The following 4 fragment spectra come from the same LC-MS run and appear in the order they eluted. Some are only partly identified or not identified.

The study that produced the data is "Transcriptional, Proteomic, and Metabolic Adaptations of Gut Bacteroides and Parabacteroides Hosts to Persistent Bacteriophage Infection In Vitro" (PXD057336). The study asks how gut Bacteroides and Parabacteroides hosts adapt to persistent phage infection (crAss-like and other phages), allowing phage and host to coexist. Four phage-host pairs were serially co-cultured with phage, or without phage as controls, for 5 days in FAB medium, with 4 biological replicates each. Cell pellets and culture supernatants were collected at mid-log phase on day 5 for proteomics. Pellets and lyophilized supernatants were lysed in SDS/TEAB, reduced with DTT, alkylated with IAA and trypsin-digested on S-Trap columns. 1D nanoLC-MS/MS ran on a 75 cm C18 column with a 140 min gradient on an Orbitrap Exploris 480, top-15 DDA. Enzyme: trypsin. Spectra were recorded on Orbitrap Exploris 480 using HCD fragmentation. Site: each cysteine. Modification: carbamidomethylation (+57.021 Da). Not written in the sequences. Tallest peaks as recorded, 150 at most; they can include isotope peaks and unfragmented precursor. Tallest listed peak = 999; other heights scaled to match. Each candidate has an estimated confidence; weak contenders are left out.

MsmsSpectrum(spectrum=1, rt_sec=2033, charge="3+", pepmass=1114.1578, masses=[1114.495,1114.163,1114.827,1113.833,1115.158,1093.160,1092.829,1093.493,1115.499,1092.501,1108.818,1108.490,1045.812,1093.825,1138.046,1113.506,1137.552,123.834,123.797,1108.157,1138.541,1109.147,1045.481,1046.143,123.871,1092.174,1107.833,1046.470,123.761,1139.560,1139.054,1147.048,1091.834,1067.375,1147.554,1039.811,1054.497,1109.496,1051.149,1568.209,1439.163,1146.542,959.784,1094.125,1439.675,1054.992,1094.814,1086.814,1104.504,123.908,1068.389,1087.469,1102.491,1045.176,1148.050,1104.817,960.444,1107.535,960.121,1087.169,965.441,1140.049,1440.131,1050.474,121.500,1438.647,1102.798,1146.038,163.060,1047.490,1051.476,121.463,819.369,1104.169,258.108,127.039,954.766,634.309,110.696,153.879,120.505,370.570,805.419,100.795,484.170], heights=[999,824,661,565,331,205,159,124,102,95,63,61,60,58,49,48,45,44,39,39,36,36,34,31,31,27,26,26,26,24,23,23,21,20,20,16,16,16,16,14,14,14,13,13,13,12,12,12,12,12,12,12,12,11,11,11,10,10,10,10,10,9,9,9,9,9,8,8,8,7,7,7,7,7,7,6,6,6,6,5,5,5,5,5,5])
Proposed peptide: none found

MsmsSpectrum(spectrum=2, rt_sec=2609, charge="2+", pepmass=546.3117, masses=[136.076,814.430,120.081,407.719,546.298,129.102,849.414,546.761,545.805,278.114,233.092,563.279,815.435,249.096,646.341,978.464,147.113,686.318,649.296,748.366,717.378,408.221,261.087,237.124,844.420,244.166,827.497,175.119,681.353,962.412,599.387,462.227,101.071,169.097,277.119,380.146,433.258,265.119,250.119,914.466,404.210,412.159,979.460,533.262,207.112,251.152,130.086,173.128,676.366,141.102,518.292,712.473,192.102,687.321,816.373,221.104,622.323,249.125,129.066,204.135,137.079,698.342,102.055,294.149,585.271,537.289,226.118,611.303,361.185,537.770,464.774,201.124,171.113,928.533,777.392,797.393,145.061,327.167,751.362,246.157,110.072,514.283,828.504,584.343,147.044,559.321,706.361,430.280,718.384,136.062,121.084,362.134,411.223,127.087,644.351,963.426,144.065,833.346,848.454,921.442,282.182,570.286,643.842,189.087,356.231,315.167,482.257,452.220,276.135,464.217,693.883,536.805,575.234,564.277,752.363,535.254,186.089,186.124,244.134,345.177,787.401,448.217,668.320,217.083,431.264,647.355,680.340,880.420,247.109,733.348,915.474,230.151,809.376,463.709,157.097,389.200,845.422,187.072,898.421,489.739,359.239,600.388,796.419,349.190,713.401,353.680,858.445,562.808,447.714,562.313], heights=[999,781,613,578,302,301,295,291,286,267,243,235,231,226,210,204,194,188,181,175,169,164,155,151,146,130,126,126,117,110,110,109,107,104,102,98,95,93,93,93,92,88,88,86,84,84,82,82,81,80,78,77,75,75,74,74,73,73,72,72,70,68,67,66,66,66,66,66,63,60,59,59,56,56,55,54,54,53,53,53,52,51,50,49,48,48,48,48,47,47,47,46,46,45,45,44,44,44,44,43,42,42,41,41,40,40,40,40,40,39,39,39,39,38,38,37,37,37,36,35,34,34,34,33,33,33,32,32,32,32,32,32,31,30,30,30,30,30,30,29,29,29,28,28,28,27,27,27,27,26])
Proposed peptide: YTDLGGKIPK (80%)
Fragment matches:
y1-H2O	129.102
y1-NH3	130.086
Y immonium	136.076
Y immonium isotope	137.079
y1	147.113
a2	237.124
y2	244.166
b2-H2O	247.109
b2	265.119
b3-H2O	362.134
b3	380.146
y9^2+	464.774
y6	599.387
y6 isotope	600.388
y7	712.473
y8	827.497
y8 isotope	828.504
b8	848.454
Likely also present: IGGSAM[Oxidation]EAIAR, charge 2, m/z 546.28; its peaks: b2 171.113, y1 175.119, y2 246.157, b4 315.167, y3 359.239, y4 430.280, y5 559.321, y6 706.361, y7 777.392, y9 921.442, y10 978.464

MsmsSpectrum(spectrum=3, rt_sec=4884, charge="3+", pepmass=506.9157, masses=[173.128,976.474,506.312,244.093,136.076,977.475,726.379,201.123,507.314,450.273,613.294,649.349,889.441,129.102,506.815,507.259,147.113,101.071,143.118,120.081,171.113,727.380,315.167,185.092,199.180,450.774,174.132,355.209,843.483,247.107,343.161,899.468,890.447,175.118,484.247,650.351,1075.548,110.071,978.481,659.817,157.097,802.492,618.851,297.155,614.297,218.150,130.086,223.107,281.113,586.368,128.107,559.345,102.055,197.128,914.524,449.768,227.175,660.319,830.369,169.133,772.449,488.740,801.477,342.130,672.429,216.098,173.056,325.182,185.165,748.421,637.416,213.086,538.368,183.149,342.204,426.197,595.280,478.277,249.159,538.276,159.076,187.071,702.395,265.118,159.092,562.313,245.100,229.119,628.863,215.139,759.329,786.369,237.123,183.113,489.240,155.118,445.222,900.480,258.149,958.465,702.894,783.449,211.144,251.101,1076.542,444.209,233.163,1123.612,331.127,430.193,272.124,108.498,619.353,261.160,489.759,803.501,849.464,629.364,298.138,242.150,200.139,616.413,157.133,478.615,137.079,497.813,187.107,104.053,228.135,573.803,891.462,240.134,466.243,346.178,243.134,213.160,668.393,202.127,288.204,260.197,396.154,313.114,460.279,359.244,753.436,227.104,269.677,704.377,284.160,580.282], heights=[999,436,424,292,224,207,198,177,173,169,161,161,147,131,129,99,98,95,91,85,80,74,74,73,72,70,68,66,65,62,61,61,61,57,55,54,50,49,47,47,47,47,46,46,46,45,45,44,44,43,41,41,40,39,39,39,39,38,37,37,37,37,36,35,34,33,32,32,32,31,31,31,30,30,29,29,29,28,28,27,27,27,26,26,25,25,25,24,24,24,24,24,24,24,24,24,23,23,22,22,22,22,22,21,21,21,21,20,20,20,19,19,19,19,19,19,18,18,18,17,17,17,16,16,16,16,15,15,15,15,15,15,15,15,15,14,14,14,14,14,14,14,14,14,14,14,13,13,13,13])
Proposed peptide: not identified

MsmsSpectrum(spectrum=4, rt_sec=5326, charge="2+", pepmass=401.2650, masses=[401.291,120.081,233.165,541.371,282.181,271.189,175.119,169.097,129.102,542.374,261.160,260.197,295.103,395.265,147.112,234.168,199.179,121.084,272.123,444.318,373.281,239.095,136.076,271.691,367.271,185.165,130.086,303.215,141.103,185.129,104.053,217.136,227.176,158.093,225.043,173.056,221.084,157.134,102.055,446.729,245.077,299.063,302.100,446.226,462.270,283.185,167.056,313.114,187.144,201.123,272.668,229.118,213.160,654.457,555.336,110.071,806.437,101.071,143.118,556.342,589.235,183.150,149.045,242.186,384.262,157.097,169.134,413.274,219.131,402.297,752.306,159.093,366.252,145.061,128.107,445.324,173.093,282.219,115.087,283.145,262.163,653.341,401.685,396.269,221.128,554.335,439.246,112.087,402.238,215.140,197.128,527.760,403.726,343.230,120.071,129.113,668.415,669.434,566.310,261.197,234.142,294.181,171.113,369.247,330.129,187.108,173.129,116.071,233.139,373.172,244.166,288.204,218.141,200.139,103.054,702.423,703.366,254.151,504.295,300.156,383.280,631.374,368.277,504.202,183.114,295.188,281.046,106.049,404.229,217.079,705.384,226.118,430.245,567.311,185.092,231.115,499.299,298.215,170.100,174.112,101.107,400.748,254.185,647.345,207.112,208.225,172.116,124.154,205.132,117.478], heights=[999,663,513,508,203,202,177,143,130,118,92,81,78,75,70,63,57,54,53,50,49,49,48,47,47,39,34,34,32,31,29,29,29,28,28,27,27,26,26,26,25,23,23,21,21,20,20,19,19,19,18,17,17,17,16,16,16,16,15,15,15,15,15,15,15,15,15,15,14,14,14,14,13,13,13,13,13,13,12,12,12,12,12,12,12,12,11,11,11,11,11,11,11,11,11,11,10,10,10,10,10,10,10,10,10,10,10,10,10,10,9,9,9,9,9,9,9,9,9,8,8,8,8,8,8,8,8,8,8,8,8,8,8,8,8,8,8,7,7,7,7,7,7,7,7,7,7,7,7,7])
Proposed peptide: FLPAILK (95%)
Chemical formula: C41H68N8O8
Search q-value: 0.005
Order not fixed by the main ion series: none
Fragment matches:
K immonium	101.107
F immonium	120.081
F immonium isotope	121.084
y1-H2O	129.102
y1-NH3	130.086
int PA-CO	141.103
y1	147.112
int AI-CO	157.134
int PA	169.097
int PA isotope	170.100
int AI	185.129
int IL-CO	199.179
int IL	227.176
a2	233.165
a2 isotope	234.168
y2-H2O	242.186
y2	260.197
b2	261.160
b2 isotope	262.163
y5^2+	271.189
y5^2+ isotope	271.691
int LPA	282.181
int LPA isotope	283.185
int AIL	298.215
y3	373.281
int LPAI	395.265
int LPAI isotope	396.269
y4	444.318
y4 isotope	445.324
y5	541.371
y5 isotope	542.374
y6	654.457